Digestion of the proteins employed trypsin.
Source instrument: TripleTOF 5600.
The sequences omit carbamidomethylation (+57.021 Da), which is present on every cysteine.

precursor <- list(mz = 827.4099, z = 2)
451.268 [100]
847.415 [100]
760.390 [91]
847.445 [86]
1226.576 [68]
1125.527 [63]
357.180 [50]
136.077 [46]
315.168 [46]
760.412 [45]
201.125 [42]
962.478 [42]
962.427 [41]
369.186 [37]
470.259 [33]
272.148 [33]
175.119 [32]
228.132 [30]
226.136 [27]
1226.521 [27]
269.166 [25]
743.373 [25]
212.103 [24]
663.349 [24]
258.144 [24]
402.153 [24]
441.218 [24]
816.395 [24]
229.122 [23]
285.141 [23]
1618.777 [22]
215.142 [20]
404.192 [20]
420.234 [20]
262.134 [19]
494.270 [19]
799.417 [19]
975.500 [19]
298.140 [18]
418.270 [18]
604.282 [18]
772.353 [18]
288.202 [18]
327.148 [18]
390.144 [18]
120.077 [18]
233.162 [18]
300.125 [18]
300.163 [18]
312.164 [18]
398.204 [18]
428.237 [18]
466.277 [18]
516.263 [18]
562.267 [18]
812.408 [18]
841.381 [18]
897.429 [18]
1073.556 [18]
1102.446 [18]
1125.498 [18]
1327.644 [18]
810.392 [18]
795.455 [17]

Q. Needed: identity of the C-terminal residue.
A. Arginine, R.

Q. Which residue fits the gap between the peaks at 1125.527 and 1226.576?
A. Measured gap 101.049 versus residue mass 101.048: a match to threonine (T).

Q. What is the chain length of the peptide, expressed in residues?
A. Number of residues: 14.

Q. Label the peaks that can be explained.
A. y1 +R at 175.119, y2 +L at 288.202, y3 +Y at 451.268, y5 +PD at 663.349, y6 +P at 760.390, y7 +S at 847.445, y9 +YD at 1125.527, y10 +T at 1226.576, b2 +LS at 201.125, b3 +N at 315.168, y6-NH3 at 743.373, b3-NH3 at 298.140, Imm-Y at 136.077

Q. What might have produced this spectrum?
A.
1) LSNLTYDSPPDYLR	99%

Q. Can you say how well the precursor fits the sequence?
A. Calculation gives m/z 827.4096, hence an error of +0.4 ppm.